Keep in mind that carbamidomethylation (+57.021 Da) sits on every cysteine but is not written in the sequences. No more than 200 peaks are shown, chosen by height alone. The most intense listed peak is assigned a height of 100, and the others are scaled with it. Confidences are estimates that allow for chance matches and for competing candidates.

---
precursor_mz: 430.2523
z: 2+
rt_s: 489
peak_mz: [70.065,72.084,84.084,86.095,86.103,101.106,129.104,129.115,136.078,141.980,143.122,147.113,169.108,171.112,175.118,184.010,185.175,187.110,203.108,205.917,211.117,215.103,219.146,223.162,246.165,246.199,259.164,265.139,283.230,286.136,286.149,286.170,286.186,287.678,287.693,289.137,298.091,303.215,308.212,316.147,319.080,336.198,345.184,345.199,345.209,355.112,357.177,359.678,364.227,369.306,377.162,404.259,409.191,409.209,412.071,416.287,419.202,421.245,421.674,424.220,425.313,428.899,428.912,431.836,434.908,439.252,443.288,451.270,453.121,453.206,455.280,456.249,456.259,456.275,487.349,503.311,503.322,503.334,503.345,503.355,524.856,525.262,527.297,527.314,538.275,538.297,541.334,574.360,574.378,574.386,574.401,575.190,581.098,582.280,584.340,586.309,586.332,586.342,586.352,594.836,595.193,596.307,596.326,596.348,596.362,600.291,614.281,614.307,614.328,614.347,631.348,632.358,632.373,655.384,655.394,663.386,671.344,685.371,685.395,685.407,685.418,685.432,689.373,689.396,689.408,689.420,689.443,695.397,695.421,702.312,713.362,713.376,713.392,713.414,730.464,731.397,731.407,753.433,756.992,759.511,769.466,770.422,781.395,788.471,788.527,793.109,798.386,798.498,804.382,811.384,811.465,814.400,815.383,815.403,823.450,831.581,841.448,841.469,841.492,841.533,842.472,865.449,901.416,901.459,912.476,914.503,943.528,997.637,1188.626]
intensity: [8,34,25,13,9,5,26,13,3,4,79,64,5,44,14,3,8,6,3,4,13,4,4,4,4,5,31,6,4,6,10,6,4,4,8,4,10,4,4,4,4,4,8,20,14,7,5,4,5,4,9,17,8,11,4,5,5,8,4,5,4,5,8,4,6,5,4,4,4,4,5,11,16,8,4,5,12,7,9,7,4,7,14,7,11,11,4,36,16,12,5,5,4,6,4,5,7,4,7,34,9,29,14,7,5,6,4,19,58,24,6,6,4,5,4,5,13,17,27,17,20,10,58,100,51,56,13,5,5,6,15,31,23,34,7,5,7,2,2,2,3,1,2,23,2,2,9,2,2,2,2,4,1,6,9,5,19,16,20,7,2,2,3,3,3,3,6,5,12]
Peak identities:
- y1, 175.12
- y2, 303.22
- y4, 503.33
- y5, 574.36
- y6, 689.40
- y6^2, 345.20
- y7, 788.47
- b2, 171.11
- b3, 286.14
- b4, 357.18
- b7, 685.40
- y2-NH3, 286.19
- y6-H2O^2, 336.20
- precursor-H2O^2, 421.25
- L/I immonium, 86.10
- K immonium, 101.11
ID: AVDASLKR - 0.95
Elemental formula: C36H66N12O12
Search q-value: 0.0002
Observed mass: 858.490 Da
Order not fixed by the main ion series: S5-L6

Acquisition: Sample from Streptomyces globisporus. The sample: material: mycelium; setting: rhizosphere isolate of wild medicinal plants; medium: ISP-4 broth; time: 3 days growth; extract: intracellular proteins, tryptic digest. For digestion, trypsin was used. Data were collected on TripleTOF 5600.